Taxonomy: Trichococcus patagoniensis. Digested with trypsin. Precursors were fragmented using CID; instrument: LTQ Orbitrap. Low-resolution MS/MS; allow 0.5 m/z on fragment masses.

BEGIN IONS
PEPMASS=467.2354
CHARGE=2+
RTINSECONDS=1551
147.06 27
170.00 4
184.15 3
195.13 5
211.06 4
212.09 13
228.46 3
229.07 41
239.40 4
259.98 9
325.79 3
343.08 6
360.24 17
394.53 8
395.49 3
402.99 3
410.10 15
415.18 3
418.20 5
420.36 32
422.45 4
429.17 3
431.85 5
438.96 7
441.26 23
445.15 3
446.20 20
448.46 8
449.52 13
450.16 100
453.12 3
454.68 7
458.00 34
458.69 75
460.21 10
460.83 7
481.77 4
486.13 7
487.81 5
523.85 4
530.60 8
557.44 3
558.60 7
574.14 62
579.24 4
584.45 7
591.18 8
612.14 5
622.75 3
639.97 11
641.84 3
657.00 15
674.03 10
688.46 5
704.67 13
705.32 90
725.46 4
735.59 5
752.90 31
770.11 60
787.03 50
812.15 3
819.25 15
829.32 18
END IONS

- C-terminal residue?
  K, that is, lysine.

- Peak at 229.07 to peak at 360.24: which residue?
  Subtraction gives 131.17, which matches the residue mass of methionine (M) (131.04).

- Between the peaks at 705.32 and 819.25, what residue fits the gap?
  The separation is 113.93, consistent with asparagine (N) at residue mass 114.04.

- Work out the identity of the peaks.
  147.06: y1 | 259.98: y2 | 446.20: y3 | 574.14: y4 | 705.32: y5 | 819.25: y6 | 410.10: y6++ | 229.07: b2 | 360.24: b3 | 674.03: b5 | 787.03: b6 | 429.17: y3-NH3 | 211.06: b2-H2O | 212.09: b2-NH3 | 343.08: b3-NH3 | 657.00: b5-NH3 | 458.00: precursor-H2O++

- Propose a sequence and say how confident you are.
  NNMQWIK (0.99)

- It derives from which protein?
  Aldehyde-alcohol dehydrogenase (C8U37_1337, A0A2T5I843), residues 459 to 465.

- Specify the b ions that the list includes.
  b2, b3, b5 and b6.

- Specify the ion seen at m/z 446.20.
  The ion at m/z 446.20 is y3, corresponding to the last 3 residues (WIK), charge 1+.